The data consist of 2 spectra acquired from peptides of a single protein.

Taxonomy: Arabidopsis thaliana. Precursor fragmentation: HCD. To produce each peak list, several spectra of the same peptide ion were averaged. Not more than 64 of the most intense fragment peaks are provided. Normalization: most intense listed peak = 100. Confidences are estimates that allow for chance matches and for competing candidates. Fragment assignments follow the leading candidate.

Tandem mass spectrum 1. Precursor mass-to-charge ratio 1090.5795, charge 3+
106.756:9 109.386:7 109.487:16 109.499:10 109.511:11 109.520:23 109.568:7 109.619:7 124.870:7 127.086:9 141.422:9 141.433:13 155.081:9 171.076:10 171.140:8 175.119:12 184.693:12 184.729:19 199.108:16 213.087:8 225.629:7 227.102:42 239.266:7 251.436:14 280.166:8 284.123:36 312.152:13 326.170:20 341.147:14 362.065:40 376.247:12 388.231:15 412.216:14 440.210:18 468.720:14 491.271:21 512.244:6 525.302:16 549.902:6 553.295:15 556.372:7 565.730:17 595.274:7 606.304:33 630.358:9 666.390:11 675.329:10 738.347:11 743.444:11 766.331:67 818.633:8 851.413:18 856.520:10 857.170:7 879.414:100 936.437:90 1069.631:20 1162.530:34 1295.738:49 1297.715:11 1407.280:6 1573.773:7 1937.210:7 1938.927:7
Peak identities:
* 127.086 = int GP-28
* 155.081 = int GP
* 175.119 = y1
* 199.108 = int PE-28
* 227.102 = int PE
* 284.123 = int GPE
* 326.170 = int PEV
* 341.147 = int PEGG
* 376.247 = b1
* 388.231 = y3
* 440.210 = int PEGGV
* 491.271 = b2
* 553.295 = int PEGGVL
* 606.304 = b3
* 630.358 = y5
* 738.347 = a4
* 743.444 = y6
* 766.331 = b4
* 851.413 = a5
* 856.520 = y7
* 879.414 = b5
* 936.437 = b6
* 1069.631 = y10
* 1162.530 = b8
* 1295.738 = y12
Ranking:
#1 [iTRAQ8plex]-ADDC[Carbamidomethyl]IGPEVETLVASLPEGGVLLLENVR [confident]

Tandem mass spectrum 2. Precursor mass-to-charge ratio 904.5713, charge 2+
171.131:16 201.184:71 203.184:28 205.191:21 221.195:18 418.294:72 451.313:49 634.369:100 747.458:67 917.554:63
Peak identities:
* 418.294 = b1
* 451.313 = y1
* 634.369 = b3
* 747.458 = b4
* 917.554 = b6
Ranking:
#1 [iTRAQ8plex]-LSELLGIEVVK[iTRAQ8plex] [confident]

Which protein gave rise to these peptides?
Phosphoglycerate kinase 2, chloroplastic (At1g56190, P50318).

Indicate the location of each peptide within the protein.
LSELLGIEVVK (156-166), ADDCIGPEVETLVASLPEGGVLLLENVR (167-194).

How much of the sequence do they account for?
That is 39 of 478 residues, so 8%.